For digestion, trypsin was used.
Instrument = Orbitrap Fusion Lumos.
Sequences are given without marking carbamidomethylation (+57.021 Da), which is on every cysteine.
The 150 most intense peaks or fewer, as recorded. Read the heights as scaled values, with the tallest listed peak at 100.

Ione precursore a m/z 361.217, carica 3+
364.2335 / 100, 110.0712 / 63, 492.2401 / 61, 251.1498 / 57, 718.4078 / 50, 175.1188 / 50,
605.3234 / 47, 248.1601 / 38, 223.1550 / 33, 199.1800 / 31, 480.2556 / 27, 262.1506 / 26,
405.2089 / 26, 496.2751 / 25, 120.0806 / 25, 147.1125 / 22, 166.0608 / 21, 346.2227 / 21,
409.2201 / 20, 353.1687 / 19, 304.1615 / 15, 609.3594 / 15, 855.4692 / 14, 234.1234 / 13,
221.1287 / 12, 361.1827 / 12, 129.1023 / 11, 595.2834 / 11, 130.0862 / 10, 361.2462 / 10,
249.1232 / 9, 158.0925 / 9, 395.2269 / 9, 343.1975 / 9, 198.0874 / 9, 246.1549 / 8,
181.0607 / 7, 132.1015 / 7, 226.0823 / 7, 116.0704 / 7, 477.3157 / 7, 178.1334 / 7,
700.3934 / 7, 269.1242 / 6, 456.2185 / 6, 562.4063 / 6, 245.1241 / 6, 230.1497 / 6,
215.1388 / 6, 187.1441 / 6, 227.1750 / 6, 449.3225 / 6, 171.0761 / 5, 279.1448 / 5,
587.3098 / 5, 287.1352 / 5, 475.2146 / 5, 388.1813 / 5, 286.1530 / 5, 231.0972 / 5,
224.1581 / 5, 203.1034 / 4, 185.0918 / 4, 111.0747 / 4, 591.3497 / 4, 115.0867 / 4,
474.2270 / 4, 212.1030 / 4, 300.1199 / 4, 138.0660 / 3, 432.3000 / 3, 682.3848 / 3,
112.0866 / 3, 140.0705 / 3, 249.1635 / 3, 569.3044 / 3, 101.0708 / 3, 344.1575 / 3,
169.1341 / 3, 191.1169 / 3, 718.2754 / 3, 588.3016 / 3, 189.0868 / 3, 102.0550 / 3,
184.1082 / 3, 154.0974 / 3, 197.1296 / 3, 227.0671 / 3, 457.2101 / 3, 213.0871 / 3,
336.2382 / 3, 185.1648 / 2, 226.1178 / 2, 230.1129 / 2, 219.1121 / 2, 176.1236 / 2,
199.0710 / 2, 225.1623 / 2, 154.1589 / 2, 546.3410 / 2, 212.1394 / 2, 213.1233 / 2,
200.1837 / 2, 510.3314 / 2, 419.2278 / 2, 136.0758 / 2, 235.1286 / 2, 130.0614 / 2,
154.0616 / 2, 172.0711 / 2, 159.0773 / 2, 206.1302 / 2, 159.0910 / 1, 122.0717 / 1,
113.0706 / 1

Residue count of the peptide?
A total of 9 residues.

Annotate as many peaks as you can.
y1 +R 175.1188
y2 +E 304.1615
y3 +T 405.2089
y4 +S 492.2401
y5 +L 605.3234
y6 +I 718.4078
y7 +H 855.4692
b2 +LI 227.1750
b3 +H 364.2335
b4 +I 477.3157
y1-NH3 158.0925
y2-H2O 286.1530
y2-NH3 287.1352
y3-NH3 388.1813
y4-H2O 474.2270
y4-NH3 475.2146
y5-H2O 587.3098
y5-NH3 588.3016
y6-H2O 700.3934
y7-H2O++ 419.2278
b3-H2O 346.2227
a2 199.1800
a3 336.2382
a4 449.3225
internal-ST-H2O 171.0761
internal-ST 189.0868
internal-TE-CO 203.1034
internal-TE-H2O 213.0871
internal-IH-CO 223.1550
internal-TE 231.0972
internal-IH 251.1498
imm(E) 102.0550
imm(H) 110.0712
imm(R-NH3) 112.0866
imm(H) isotope 111.0747
y1 isotope 176.1236
a2 isotope 200.1837
internal-IH-CO isotope 224.1581

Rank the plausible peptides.
* LIHILSTER | 0.99

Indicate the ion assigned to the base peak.
mz=364.2335; ion=b3; description=the first 3 residues (LIH), charge 1+

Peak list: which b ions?
b2, b3 and b4.

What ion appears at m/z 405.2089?
The signal at m/z 405.2089 is annotated y3: the last 3 residues (TER), charge 1+.